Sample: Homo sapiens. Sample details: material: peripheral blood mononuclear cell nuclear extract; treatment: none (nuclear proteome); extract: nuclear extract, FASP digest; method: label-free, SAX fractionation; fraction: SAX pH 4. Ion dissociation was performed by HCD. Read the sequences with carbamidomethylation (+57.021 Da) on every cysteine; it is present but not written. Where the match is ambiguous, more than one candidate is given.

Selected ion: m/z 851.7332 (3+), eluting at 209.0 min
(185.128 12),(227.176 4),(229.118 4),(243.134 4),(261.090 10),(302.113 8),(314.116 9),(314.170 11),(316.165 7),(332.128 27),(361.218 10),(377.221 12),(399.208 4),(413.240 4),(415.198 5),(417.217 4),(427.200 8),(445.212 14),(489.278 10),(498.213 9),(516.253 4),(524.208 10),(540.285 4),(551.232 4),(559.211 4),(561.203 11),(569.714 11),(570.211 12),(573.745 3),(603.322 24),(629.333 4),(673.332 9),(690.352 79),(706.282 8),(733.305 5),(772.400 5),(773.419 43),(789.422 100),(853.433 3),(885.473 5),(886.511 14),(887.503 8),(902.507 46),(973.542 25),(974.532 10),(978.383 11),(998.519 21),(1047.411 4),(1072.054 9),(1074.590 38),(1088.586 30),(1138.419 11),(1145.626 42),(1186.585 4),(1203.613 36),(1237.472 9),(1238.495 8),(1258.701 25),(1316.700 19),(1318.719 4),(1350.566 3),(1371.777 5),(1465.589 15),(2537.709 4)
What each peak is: y(3) (361.22) | y(4) (489.28) | y(5) (603.32) | y(6) (690.35) | y(7) (789.42) | y(8) (902.51) | y(9) (1088.59) | y(10) (1203.61) | y(11) (1316.70) | b(4) (559.21) | b(5) (706.28) | b(8) (978.38) | b(9) (1138.42) | b(9)^2 (569.71) | b(11) (1350.57) | b(12) (1465.59) | b(12)^2 (733.31) | y(6)-NH3 (673.33) | y(7)-NH3 (772.40) | y(8)-NH3 (885.47) | y(10)-NH3 (1186.59) | b(9)-NH3^2 (561.20) | internal ID (229.12) | internal DW (302.11) | internal IDW (415.20) | b(9)^2 isotope (570.21)
Assignment: FNHCFTGNCVIDWLVSNQSVR
Estimated confidence: confident
Modified residues: only the fixed ones | Formula: C111H165N33O33S2 | Theoretical neutral mass: 2552.1689 Da | Backbone bonds with an ion: 13 of 20 | From protein: Pleckstrin (PLEK, P08567)